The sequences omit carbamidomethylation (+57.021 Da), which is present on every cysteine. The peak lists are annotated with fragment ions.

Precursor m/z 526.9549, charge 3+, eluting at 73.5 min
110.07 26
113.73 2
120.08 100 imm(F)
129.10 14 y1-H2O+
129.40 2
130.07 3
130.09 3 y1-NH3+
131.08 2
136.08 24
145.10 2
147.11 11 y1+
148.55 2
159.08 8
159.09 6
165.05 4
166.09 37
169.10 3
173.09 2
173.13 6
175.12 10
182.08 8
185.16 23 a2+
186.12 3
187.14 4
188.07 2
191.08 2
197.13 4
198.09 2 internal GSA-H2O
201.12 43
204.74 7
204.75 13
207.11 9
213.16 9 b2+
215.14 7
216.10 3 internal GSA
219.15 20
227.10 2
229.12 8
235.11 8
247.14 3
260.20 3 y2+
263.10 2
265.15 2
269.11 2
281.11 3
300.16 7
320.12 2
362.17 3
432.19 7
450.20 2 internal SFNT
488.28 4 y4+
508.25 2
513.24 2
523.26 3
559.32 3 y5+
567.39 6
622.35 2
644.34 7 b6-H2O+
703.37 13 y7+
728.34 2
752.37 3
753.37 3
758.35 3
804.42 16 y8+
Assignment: VLSFNTLTGSANNLK 0.99
Mods: none | Chemical formula: C69H115N19O23 | Error: +1.0 ppm | Intensity explained: 39% | Precursor neutral mass: 1577.843 Da

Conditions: The proteins underwent trypsin digestion. Acquisition instrument: Q Exactive.